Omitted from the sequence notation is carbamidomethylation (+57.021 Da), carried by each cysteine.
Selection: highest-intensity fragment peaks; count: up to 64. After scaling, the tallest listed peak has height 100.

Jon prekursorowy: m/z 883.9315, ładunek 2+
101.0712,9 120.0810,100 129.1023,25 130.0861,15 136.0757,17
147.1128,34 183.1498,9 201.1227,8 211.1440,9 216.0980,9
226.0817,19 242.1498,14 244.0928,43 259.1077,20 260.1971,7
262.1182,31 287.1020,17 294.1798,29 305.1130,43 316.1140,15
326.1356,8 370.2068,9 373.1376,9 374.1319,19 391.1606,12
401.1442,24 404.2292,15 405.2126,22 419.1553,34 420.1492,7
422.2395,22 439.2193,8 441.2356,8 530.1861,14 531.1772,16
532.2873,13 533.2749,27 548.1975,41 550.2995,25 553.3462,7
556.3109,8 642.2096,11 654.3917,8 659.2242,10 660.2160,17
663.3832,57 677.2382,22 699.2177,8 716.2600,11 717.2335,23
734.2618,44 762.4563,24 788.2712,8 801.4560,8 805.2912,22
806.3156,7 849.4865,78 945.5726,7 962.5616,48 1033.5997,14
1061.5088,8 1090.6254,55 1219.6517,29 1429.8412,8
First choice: (fo)-EFNEEGALSVLQQFK
Conf.: 85%
Modifications: formylation on the N-terminus
Theoretical neutral mass: 1765.8523 Da
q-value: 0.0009
Protein's organism: Homo sapiens
Stretches of unproven order: E1-F2
Peak annotations: 120.0810: imm(F); 849.4865: y7; 663.3832: y5; 1090.6254: y10; 962.5616: y8; 734.2618: b6; 244.0928: internal-NE; 305.1130: b2; 548.1975: b4; 419.1553: b3; 147.1128: y1; 262.1182: internal-FN; 294.1798: y2; 1219.6517: y11; 533.2749: y4-NH3; 129.1023: y1-H2O; 550.2995: y4; 401.1442: b3-H2O; 762.4563: y6; 717.2335: b6-NH3; 405.2126: y3-NH3; 422.2395: y3; 677.2382: b5; 805.2912: b7; 226.0817: internal-NE-H2O; 660.2160: b5-NH3; 287.1020: b2-H2O; 531.1772: b4-NH3; 316.1140: internal-EEG; 130.0861: y1-NH3; 404.2292: y3-H2O; 242.1498: internal-LQ; 530.1861: b4-H2O; 1033.5997: y9; 532.2873: y4-H2O; 391.1606: a3; 716.2600: b6-H2O; 659.2242: b5-H2O; 101.0712: imm(Q); 216.0980: internal-NE-CO; 373.1376: internal-NEE; 370.2068: internal-LQQ; 201.1227: internal-LS; 788.2712: b7-NH3

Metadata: Sample from Homo sapiens. The sample: strain: VCaP; material: prostate cancer cell line. Enzyme: trypsin. Fragmentation by HCD; spectra measured on Q Exactive Plus.